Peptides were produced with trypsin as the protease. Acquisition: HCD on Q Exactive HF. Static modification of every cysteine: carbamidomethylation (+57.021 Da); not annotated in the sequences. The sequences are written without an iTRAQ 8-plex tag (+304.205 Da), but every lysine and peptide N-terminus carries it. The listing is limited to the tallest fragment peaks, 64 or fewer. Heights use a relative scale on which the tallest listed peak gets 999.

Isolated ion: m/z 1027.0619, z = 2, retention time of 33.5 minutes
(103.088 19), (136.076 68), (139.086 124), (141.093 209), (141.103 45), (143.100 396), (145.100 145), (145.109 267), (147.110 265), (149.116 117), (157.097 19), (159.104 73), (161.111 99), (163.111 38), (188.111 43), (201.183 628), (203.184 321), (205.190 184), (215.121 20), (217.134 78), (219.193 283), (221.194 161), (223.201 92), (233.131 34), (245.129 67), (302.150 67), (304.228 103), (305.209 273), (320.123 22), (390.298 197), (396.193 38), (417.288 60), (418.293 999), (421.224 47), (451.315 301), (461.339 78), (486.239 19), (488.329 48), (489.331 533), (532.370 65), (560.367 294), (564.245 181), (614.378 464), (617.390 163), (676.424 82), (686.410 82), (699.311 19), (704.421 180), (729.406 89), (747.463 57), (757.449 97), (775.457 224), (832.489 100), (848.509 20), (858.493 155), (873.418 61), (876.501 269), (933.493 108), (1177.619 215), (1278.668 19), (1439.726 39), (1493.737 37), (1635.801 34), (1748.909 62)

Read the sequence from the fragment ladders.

The neutral mass of the precursor (m/z 1027.0619, 2+) is 2052.109 Da.

y ladder as read from the C-terminus, with water plus a proton (19.018) as the base:
y1 451.315: +432.297 = K(+304.21)
y2 614.378: +163.063 = Y
y3 729.406: +115.028 = D
y5 933.493: +204.087 = possibly F + G
y7 1177.619: +244.126 = possibly F + P, or L/I + M
y8 1278.668: +101.049 = T
Spacing between the final y ion and MH+: 774.45 = a stretch that the mass alone does not identify

Reading the b ions from the N-terminus, with a proton (1.007) as the start:
b1 418.293: +417.286 = L/I with the terminal +304.21
b2 489.331: +71.038 = A
b3 560.367: +71.036 = A
b4 617.390: +57.023 = G
b5 704.421: +87.031 = S
b6 775.457: +71.036 = A
b7 876.501: +101.044 = T
b(n) 1439.726: +563.225 = a stretch that the mass alone does not identify
What is left from the last b ion to MH+ less water: 595.38 = possibly K(+304.21) + Y

That gives LAAGSAT[gap 244.126][gap 204.087]DYK; these steps do not settle the rest. L = Leu or Ile.

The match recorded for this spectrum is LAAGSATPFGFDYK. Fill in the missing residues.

- PF: calculated 244.121, observed 244.126
- GF: calculated 204.090, observed 204.087
Total: 2052.114 Da calculated, 2052.109 Da from the precursor.

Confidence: very high
Assignments: b_1 at 418.293 | b_2 at 489.331 | y_2 at 614.378 | y_1 at 451.315 | b_3 at 560.367 | cleaved tag at 305.209 | b_7 at 876.501 | b_6 at 775.457 | y_7 at 1177.619 | a_1 at 390.298 | internal PFGFD at 564.245 | b_5 at 704.421 | b_4 at 617.390 | b_7-H2O at 858.493 | y_5 at 933.493 | b_6-H2O at 757.449 | y_3 at 729.406 | b_5-H2O at 686.410 | a_5 at 676.424 | a_2 at 461.339 | internal PF-CO at 217.134 | imm Y at 136.076 | internal PFG at 302.150 | internal PF at 245.129 | a_3 at 532.370 | a_6 at 747.463 | b_12 at 1439.726 | y_11 at 1493.737 | y_13 at 1635.801 | internal GFD at 320.123 | a_7 at 848.509 | y_8 at 1278.668